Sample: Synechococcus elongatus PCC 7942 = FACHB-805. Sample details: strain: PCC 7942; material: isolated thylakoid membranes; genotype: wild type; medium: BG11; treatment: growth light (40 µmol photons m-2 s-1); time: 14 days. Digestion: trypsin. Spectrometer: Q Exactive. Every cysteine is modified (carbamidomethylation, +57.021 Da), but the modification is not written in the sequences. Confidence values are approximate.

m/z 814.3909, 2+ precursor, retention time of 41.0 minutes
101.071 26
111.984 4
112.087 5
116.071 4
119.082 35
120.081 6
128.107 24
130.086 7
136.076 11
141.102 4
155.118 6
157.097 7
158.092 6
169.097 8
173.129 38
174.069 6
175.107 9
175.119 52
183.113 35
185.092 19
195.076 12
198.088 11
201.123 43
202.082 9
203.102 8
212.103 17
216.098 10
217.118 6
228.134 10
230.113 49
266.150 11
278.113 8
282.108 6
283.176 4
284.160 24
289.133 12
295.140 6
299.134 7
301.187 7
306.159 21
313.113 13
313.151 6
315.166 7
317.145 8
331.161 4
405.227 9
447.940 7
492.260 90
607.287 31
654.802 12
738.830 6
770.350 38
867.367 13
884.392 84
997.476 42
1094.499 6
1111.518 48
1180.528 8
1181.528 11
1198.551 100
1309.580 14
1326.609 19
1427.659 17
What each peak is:
- 175.119: y1
- 306.159: y2
- 405.227: y3
- 492.260: y4
- 607.287: y5
- 770.350: y6
- 884.392: y7
- 997.476: y8
- 1111.518: y9
- 1198.551: y10
- 1326.609: y11
- 1427.659: y12
- 201.123: b2
- 158.092: y1-NH3
- 289.133: y2-NH3
- 867.367: y7-NH3
- 1094.499: y9-NH3
- 1181.528: y10-NH3
- 1309.580: y11-NH3
- 654.802: y11-H2O++
- 183.113: b2-H2O
- 284.160: b3-H2O
- 173.129: a2
- 175.107: TT-CO internal
- 185.092: TT-H2O internal
- 198.088: QS-H2O internal
- 202.082: SN internal
- 203.102: TT internal
- 212.103: TQ-H2O internal
- 216.098: QS internal
- 228.134: NL internal
- 230.113: TQ internal
- 278.113: NY internal
- 299.134: TQS-H2O internal
- 313.151: TTQ-H2O internal
- 315.166: SNL internal
- 317.145: TQS internal
- 331.161: TTQ internal
- 101.071: imm Q
- 112.087: imm R-NH3
- 136.076: imm Y
Proposed sequence: VTTQSNLNYDSVMR [0.99]
PTMs: none | Chemical formula: C67H110N20O25S | Monoisotopic mass: 1626.7672 Da | Precursor error: +0.0 ppm | Share of listed intensity explained: 83% | Cleavages seen: 12 of 13 | Precursor neutral mass: 1626.767 Da | Residues the ladder does not order: V1-T2